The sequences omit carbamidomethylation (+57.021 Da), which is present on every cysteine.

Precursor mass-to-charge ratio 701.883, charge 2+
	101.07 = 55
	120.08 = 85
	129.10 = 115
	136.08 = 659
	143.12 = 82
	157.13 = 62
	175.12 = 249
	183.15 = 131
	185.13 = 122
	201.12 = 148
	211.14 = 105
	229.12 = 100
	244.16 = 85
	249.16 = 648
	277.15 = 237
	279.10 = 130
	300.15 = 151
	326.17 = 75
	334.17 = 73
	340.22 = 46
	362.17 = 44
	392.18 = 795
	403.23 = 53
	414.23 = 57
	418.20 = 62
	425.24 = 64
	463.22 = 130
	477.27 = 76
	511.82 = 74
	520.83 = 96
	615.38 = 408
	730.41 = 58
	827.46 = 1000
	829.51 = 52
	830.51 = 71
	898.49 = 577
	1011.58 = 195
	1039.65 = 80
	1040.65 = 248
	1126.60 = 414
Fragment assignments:
175.12,y1
403.23,y3
615.38,y5
730.41,y6
827.46,y7
414.23,y7++
898.49,y8
1011.58,y9
1126.60,y10
277.15,b2
392.18,b3
249.16,a2
157.13,int IA-CO
185.13,int IA
201.12,int DI-CO
229.12,int DI
279.10,int YD
300.15,int DIA
326.17,int PDL
425.24,int PDLV
463.22,int YDIA
136.08,immonium Y
Candidate: LYDIAPDLVVER (very strong, 99%)
Modifications: none | Elemental formula: C64H103N15O20 | Calculated monoisotopic mass: 1401.7504 Da | Intensity explained: 80% | Bond coverage: 8 of 11 | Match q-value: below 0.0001 | Protein match: Beta-adaptin appendage C-terminal subdomain domain-containing protein (PtAP1/2beta, B7S4C6) | Protein's organism: Phaeodactylum tricornutum

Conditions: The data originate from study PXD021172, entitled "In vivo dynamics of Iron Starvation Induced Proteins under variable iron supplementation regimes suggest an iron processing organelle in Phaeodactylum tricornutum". The sample analysed here came from Phaeodactylum tricornutum. Sample conditions: material: cells. Protein cleavage by trypsin. The data come from Q Exactive Plus.